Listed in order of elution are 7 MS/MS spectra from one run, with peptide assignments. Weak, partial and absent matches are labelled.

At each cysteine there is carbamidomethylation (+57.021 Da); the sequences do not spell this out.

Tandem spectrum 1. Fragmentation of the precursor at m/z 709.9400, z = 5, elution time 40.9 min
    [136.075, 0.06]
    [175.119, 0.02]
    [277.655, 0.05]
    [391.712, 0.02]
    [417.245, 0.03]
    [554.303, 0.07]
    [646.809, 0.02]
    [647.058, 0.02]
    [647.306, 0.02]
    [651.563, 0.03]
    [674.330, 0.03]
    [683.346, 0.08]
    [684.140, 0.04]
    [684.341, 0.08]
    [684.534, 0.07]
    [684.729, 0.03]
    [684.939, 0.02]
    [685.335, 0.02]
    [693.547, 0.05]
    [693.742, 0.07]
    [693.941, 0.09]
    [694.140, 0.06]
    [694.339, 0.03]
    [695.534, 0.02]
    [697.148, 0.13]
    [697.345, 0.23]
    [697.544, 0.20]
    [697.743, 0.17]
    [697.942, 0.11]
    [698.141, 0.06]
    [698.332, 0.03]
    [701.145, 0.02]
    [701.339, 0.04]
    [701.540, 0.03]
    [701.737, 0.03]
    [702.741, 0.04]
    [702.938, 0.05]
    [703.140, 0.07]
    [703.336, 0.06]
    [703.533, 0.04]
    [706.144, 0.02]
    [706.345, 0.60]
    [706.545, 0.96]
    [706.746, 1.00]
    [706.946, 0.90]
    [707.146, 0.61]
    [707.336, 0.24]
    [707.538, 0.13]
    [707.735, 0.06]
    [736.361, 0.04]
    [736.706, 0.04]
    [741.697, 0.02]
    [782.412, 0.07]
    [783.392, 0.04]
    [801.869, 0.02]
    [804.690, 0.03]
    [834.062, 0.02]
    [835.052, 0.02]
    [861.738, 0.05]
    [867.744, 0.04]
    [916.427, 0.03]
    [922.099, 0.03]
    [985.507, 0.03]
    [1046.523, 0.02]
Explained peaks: 175.12 = y1, 417.25 = y3, 554.30 = y4, 277.66 = y4(2+), 683.35 = y5, 782.41 = y6, 391.71 = y6(2+), 1046.52 = y8, 736.36 = y17(3+), 834.06 = b20(3+), 867.74 = b21(3+), 922.10 = b22(3+), 701.34 = y11-NH3(2+), 706.35 = parent-H2O(5+), 136.08 = Y immonium, 706.55 = parent-H2O(5+) 13C, 706.75 = parent-H2O(5+) 13C2, 706.95 = parent-H2O(5+) 13C3
Suggested sequence: ESEM(ox)KKEYNALHQRHTEMIQTYVEHIER
Estimated probability: 0.45
Not ruled out: ESEMKKEYNALHQRHTEM(ox)IQTYVEHIER [0.45]
The fragments leave the site open.
From protein: C-Jun-amino-terminal kinase-interacting protein 3 (MAPK8IP3, Q9UPT6) | Residues: 154-181

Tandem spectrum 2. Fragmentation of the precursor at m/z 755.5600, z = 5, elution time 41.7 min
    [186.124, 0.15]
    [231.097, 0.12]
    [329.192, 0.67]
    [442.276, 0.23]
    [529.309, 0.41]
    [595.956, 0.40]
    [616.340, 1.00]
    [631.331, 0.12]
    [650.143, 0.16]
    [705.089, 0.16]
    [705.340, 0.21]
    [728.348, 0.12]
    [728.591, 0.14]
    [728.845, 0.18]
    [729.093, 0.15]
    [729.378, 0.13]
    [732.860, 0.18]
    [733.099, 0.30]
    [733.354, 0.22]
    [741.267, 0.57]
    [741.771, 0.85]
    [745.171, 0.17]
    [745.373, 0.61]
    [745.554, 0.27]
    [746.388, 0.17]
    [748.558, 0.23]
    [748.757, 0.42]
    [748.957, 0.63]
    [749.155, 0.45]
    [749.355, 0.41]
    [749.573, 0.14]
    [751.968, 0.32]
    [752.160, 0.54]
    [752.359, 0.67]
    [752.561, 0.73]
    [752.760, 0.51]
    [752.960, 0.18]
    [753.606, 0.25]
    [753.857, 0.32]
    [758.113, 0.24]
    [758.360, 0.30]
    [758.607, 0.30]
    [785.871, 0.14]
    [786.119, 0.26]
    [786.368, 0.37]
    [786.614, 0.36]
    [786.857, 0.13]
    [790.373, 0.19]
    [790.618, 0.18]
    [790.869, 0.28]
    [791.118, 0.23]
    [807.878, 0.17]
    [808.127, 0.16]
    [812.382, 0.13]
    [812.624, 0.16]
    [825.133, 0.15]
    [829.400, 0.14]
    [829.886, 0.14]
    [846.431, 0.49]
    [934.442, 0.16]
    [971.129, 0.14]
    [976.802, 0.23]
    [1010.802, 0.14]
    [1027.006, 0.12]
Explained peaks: 329.19 = y3, 442.28 = y4, 529.31 = y5, 616.34 = y6, 846.43 = y8, 976.80 = b25(3+), 829.40 = y8-NH3, 751.97 = parent-H2O(5+), 752.16 = parent-NH3(5+), 752.36 = parent-NH3(5+) 13C, 752.56 = parent-NH3(5+) 13C2, 752.76 = parent-NH3(5+) 13C3
Suggested sequence: HTEM(ox)IQTYVEHIERSKMQQVGGNSQTESSLPGR
Estimated probability: 0.35
Not ruled out: HTEMIQTYVEHIERSKM(ox)QQVGGNSQTESSLPGR [0.25]
The fragments leave the site open.

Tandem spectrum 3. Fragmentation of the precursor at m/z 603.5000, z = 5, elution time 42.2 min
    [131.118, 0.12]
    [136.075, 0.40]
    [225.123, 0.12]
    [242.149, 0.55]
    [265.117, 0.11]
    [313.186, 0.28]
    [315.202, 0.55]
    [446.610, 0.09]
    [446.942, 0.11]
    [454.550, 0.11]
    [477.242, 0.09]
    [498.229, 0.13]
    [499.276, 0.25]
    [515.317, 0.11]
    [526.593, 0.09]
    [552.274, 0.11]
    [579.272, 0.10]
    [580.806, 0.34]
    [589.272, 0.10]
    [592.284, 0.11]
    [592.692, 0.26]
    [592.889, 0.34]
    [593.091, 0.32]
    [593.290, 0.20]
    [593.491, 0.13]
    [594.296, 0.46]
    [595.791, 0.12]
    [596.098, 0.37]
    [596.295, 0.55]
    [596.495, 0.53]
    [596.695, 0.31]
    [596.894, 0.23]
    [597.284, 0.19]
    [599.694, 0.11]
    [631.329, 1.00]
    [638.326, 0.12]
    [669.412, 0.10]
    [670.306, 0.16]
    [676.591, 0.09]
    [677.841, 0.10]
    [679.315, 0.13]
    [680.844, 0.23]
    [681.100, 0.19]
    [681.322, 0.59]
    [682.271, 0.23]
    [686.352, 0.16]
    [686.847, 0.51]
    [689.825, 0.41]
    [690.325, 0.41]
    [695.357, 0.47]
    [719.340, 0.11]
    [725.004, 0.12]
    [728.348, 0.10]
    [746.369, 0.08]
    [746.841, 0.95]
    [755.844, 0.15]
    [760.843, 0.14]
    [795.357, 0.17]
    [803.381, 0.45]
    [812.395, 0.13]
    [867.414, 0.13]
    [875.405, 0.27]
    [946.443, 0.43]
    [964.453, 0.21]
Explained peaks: 499.28 = y8(2+), 580.81 = y9(2+), 631.33 = y10(2+), 695.36 = y11(2+), 690.33 = b11(2+), 755.84 = b12(2+), 812.40 = b13(2+), 686.35 = y11-H2O(2+), 686.85 = y11-NH3(2+), 681.32 = b11-H2O(2+), 746.84 = b12-H2O(2+), 803.38 = b13-H2O(2+), 867.41 = b14-H2O(2+), 265.12 = a2, 599.69 = parent-H2O(5+), 136.08 = Y immonium
Suggested sequence: EYNALHQRHTEMIQTYVEHIERSK as its M+1 isotope
Estimated probability: 0.90
Modified residues: none | From protein: C-Jun-amino-terminal kinase-interacting protein 3 (MAPK8IP3, Q9UPT6) | Residues: 160-183

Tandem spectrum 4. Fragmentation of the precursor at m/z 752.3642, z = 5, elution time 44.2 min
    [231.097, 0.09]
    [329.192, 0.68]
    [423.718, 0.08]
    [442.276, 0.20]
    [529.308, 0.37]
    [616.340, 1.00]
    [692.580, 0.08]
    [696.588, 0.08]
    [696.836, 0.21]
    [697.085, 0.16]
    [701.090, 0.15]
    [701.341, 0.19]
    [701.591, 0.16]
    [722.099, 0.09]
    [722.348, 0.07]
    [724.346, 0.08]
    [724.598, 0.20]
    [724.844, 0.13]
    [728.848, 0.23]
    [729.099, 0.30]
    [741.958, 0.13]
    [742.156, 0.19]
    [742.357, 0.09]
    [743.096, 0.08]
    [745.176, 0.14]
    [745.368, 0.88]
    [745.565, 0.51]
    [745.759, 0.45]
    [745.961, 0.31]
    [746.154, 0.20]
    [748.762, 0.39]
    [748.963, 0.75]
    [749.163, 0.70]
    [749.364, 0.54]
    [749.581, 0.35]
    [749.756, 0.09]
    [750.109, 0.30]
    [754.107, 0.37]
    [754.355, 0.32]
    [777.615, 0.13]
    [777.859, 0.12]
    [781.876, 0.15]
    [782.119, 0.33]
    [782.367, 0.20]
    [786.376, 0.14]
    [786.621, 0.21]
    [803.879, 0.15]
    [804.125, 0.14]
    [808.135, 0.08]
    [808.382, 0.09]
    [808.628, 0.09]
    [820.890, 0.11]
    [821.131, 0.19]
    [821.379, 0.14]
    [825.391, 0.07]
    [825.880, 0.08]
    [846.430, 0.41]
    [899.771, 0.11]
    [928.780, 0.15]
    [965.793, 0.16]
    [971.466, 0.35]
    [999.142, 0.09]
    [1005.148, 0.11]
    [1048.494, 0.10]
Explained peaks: 329.19 = y3, 442.28 = y4, 529.31 = y5, 616.34 = y6, 846.43 = y8, 423.72 = y8(2+), 899.77 = b23(3+), 928.78 = b24(3+), 971.47 = b25(3+), 1005.15 = b26(3+), 748.76 = parent-H2O(5+), 748.96 = parent-NH3(5+), 749.16 = parent-NH3(5+) 13C, 749.36 = parent-NH3(5+) 13C2
Suggested sequence: HTEMIQTYVEHIERSKMQQVGGNSQTESSLPGR
Estimated probability: 0.90
Modified residues: none | From protein: C-Jun-amino-terminal kinase-interacting protein 3 (MAPK8IP3, Q9UPT6) | Residues: 168-200

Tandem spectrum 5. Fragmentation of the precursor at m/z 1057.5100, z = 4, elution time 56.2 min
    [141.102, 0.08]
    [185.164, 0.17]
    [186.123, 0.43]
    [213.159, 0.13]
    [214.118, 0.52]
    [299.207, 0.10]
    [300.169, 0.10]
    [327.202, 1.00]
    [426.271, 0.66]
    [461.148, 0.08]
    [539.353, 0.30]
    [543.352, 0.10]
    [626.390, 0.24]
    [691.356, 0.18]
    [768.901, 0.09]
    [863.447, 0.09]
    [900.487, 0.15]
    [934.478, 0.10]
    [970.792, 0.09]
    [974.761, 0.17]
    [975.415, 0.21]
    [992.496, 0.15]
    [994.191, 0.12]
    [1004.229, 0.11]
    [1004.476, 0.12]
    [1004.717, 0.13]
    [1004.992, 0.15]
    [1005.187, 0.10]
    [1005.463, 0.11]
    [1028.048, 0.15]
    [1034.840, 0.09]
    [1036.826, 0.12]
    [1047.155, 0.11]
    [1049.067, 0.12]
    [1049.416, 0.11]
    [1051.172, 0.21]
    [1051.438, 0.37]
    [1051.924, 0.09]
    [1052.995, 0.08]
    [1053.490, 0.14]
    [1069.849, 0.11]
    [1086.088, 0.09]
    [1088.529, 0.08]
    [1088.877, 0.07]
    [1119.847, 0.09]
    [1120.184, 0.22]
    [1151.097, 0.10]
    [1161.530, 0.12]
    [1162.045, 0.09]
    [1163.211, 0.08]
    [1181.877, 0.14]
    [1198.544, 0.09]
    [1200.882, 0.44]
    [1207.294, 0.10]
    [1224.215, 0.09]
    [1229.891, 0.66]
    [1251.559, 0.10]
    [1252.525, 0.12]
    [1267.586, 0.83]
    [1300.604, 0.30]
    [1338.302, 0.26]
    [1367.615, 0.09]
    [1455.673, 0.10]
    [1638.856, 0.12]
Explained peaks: 543.35 = y5, 1119.85 = y31(3+), 1181.88 = y33(3+), 1200.88 = y34(3+), 1229.89 = y35(3+), 1267.59 = y36(3+), 1300.60 = y37(3+), 1338.30 = y38(3+), 214.12 = b2, 327.20 = b3, 426.27 = b4, 539.35 = b5, 626.39 = b6, 1161.53 = b22(2+), 186.12 = a2, 299.21 = a3, 1053.00 = parent-NH3(4+), 185.16 = internal VL-CO, 213.16 = internal VL, 461.15 = internal DDET, 1120.18 = y31(3+) 13C
Suggested sequence: NVLVLSGGEGYIDFRIGDGEDDETEEGAGDMSQVKPVLSK as its M+1 isotope
Estimated probability: 0.55
Not ruled out: NVLVLSGGEGYIDFRIGDGEDDETEEGAGDMSQ(deam)VKPVLSK [0.05]
A deamidated peptide is hard to tell from a heavier isotope of the unmodified one.

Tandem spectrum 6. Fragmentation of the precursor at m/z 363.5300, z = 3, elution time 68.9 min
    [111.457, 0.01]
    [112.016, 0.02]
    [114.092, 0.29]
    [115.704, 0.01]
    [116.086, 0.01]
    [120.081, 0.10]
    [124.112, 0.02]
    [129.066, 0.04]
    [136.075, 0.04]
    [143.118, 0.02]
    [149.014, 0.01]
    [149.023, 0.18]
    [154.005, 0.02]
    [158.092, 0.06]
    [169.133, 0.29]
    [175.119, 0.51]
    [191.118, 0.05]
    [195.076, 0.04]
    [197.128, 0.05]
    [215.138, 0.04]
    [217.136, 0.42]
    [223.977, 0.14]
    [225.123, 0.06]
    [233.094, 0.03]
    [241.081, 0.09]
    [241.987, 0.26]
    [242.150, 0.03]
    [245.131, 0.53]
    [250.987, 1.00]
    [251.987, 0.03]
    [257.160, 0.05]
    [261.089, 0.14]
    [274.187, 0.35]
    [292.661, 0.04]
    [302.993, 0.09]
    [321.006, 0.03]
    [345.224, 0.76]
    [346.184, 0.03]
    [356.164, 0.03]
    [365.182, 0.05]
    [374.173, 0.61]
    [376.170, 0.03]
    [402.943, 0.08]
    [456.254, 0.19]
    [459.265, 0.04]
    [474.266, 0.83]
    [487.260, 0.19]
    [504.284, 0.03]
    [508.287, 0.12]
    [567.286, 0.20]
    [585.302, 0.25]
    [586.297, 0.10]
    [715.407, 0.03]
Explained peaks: 175.12 = y1, 274.19 = y2, 345.22 = y3, 474.27 = y4, 715.41 = y6, 245.13 = b2, 374.17 = b3, 487.26 = b4, 158.09 = y1-NH3, 257.16 = y2-NH3, 456.25 = y4-H2O, 585.30 = y5-NH3, 292.66 = y5-H2O(2+), 356.16 = b3-H2O, 217.14 = a2, 459.27 = a4, 233.09 = internal ME-CO, 242.15 = internal LQ, 261.09 = internal ME
Suggested sequence: LMELQEAVR
Estimated probability: 0.99
Modified residues: none

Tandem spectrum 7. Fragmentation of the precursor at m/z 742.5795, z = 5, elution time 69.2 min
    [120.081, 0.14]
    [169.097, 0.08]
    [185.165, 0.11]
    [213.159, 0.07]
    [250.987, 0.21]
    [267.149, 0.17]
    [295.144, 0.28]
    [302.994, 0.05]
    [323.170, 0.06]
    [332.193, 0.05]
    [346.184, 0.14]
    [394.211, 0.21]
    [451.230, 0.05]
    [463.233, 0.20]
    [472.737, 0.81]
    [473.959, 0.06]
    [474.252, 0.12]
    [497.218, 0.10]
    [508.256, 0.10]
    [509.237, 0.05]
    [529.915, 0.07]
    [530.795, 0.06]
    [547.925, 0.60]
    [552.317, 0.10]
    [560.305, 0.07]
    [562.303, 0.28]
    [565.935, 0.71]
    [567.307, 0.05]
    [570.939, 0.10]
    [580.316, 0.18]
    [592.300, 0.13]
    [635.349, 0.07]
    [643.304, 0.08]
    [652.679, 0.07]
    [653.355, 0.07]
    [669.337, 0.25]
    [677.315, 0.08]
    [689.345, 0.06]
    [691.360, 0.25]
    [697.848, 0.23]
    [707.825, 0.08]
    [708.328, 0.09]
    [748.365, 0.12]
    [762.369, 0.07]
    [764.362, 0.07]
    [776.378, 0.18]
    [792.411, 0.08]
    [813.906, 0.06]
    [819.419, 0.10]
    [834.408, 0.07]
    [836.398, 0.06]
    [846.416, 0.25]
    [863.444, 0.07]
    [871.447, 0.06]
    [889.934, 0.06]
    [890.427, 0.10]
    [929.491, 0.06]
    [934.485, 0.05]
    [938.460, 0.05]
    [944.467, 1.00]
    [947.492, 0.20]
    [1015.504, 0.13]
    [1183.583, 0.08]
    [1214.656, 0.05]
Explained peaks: 332.19 = y3, 560.31 = y5, 689.35 = y6, 776.38 = y7, 944.47 = y9, 472.74 = y9(2+), 1015.50 = y10, 508.26 = y10(2+), 1183.58 = y12, 592.30 = y12(2+), 669.34 = y14(2+), 697.85 = y15(2+), 762.37 = y16(2+), 846.42 = y18(2+), 889.93 = y19(2+), 295.14 = b2, 394.21 = b3, 580.32 = b5, 947.49 = b9, 463.23 = b4-H2O, 562.30 = b5-H2O, 929.49 = b9-H2O, 1214.66 = b12-H2O, 267.15 = a2, 552.32 = a5, 169.10 = internal PA, 185.17 = internal VL-CO, 213.16 = internal VL, 323.17 = internal PGPA, 509.24 = internal PAEGPG, 120.08 = F immonium
Suggested sequence: FFVSVPGNVLATLNGSVLDSPAEGPGPAAPASEVEGQK
Estimated probability: 0.90
Modified residues: none | From protein: C-Jun-amino-terminal kinase-interacting protein 3 (MAPK8IP3, Q9UPT6) | Residues: 1241-1278

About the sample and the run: The sample originates from Homo sapiens. Digestion enzyme: trypsin. Note that fragmentation was by HCD.